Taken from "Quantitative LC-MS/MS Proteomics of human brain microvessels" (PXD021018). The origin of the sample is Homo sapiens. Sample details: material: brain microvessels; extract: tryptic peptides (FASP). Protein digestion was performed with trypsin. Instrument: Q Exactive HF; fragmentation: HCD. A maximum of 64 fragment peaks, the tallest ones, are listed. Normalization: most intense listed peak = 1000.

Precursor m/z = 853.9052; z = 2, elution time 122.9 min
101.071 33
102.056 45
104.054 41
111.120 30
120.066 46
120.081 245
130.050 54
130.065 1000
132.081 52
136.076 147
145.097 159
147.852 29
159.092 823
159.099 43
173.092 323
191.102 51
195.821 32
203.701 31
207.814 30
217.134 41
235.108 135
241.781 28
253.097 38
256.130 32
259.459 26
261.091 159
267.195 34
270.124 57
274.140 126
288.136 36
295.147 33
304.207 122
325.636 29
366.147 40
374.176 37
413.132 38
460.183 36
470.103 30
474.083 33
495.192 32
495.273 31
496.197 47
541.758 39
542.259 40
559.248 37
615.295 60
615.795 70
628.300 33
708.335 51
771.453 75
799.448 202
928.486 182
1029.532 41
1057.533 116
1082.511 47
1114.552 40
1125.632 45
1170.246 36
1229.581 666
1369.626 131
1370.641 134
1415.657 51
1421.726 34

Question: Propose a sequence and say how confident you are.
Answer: FPLRDAVEEGDWTAT, 99%

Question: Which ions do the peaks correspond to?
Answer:
imm. W	159.09
b11	1229.58
y2-18	173.09
imm. F	120.08
b7	799.45
b8	928.49
y3-18	274.14
b9	1057.53
a7	771.45
b11(2+) isotope	615.80
b11(2+)	615.30
internal WT-18	270.12
b12	1415.66
b12(2+)	708.34
y2	191.10
y1	120.07
y1-18	102.06
a9	1029.53
a2	217.13
b10	1114.55
internal WT	288.14
internal GDWT	460.18

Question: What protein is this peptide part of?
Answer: Protein-glutamine gamma-glutamyltransferase 2 (TGM2, P21980), residues 77 to 91.